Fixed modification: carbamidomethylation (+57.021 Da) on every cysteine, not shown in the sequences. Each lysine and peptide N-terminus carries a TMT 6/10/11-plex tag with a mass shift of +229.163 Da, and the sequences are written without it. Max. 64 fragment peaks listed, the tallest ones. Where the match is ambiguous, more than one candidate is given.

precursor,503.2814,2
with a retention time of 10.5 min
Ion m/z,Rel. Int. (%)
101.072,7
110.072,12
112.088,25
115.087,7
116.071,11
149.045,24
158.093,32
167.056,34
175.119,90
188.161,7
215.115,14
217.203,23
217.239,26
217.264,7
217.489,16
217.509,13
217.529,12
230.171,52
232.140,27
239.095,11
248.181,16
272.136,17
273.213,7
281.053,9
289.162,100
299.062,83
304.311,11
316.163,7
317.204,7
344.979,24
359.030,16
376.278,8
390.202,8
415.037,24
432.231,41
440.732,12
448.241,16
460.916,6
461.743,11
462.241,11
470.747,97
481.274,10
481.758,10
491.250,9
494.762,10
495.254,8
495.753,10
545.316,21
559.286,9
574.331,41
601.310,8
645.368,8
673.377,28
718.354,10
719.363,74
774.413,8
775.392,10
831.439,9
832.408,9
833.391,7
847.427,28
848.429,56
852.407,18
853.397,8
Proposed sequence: SDIQTGR
How sure: 0.98
Modified residues: only the fixed ones
Elemental formula: C38[13C]4H73N12[15N]O15
Monoisotopic mass: 1004.5454 Da
Error: +2.9 ppm
Bonds covered: 6 of 6
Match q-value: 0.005
Source protein: Pre-mRNA-processing factor 19 (Prpf19, Q9JMJ4)
Residues: 333-339
Order not shown by the fragments: none
Fragment annotation: 101.07 (Q immonium), 112.09 (R-17 immonium), 158.09 (y1-17), 175.12 (y1), 215.12 (y2-17), 230.17 (cleaved tag), 232.14 (y2), 316.16 (y3-17), 317.20 (b1), 432.23 (b2), 494.76 (precursor-17^2), 545.32 (b3), 574.33 (y5), 673.38 (b4), 774.41 (b5), 831.44 (b6)

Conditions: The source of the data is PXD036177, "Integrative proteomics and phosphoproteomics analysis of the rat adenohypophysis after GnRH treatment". Source species: Rattus norvegicus. Sample details: material: adenohypophysis; multiplexed conditions: negative control and GnRH (gonadorelin) treated. Proteolysis: trypsin. How were the spectra acquired? On Q Exactive HF, using HCD.